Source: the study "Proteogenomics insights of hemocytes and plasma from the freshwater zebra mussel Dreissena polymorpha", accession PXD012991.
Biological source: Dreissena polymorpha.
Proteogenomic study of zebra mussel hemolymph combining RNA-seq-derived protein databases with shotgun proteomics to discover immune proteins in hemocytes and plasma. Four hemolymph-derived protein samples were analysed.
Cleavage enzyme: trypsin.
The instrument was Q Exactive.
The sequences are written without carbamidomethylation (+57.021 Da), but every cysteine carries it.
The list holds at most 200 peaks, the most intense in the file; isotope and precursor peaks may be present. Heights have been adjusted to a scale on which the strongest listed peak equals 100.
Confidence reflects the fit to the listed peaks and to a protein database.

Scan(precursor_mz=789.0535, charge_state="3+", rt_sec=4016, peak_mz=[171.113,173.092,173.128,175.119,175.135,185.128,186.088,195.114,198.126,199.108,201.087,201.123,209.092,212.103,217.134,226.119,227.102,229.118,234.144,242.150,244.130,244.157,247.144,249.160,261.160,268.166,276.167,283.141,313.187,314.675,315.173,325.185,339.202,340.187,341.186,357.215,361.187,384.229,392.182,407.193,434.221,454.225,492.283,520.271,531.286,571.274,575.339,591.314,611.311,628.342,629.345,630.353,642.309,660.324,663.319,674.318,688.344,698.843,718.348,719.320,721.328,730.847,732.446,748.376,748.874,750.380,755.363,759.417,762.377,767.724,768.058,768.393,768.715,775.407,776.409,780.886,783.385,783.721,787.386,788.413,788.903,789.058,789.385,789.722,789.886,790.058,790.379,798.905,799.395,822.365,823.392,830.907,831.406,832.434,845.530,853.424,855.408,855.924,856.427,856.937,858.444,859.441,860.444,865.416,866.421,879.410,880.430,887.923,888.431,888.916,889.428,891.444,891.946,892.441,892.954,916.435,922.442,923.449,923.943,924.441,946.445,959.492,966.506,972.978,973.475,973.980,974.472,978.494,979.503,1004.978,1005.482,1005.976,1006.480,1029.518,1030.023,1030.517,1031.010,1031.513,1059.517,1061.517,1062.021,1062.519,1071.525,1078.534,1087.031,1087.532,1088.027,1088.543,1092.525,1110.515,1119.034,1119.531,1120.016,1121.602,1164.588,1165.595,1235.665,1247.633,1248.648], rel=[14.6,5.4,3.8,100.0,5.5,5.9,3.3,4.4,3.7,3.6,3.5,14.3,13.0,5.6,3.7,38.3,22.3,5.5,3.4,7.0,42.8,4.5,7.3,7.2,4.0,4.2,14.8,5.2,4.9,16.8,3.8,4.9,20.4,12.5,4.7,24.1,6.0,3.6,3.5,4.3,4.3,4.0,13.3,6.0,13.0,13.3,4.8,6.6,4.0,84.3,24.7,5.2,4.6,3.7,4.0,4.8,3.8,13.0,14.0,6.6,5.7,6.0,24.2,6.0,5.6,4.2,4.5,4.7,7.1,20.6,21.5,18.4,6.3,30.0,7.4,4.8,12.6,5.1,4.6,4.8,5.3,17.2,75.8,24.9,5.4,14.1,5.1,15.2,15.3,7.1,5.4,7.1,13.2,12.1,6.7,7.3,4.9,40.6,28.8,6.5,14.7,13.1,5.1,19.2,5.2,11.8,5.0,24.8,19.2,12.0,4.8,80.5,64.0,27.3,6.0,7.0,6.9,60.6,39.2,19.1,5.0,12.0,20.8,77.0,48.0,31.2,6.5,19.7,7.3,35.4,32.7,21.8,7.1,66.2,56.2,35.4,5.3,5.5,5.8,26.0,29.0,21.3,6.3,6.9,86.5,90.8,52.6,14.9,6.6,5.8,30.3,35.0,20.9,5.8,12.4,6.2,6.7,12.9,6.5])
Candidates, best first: no peptide assigned
Observed mass: 2364.139 Da